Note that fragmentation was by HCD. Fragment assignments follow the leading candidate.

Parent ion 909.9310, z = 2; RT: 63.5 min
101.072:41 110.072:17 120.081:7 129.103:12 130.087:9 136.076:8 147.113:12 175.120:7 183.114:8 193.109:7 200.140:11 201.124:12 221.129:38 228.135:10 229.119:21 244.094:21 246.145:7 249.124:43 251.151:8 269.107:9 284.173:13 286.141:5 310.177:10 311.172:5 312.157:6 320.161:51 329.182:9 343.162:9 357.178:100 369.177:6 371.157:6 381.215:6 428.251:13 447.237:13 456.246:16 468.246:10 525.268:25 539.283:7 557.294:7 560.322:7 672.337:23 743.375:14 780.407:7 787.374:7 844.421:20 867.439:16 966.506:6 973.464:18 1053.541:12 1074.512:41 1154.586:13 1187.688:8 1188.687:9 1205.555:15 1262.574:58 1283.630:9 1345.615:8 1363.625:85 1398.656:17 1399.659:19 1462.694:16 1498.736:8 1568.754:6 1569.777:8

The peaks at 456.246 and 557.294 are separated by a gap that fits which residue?
Here the gap is 101.048, a match for threonine (T) with its residue mass of 101.048.

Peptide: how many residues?
17 residues long.

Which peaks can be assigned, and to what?
imm. Q (101.072); imm. F (120.081); y1-H2O (129.103); y1-NH3 (130.087); imm. Y (136.076); y1 (147.113); int. QV-CO (200.140); a2 (201.124); int. QV (228.135); b2 (229.119); int. DQ (244.094); y2 (310.177); a3 (329.182); int. DQV (343.162); b3 (357.178); y3 (381.215); a4 (428.251); b4 (456.246); y4 (468.246); y5 (525.268); b5-H2O (539.283); b5 (557.294); y6 (672.337); y7 (743.375); y15-NH3++ (787.374); y8 (844.421); y9 (973.464); y10 (1074.512); y11 (1205.555); y12 (1262.574); y13-H2O (1345.615); y13 (1363.625); y14 (1462.694)

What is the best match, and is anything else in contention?
LDQVTGMTETAFGSAYK - high
Likely co-fragmented peptide: TFAVDETSVSGYIYHK/2 at m/z 908.94, with b2 (249.124); y2 (284.173); b3 (320.161); y3 (447.237); y4 (560.322); y6 (780.407); y7 (867.439); y8 (966.506); y9 (1053.541); y10 (1154.586); y11 (1283.630); y12 (1398.656); y14 (1568.754)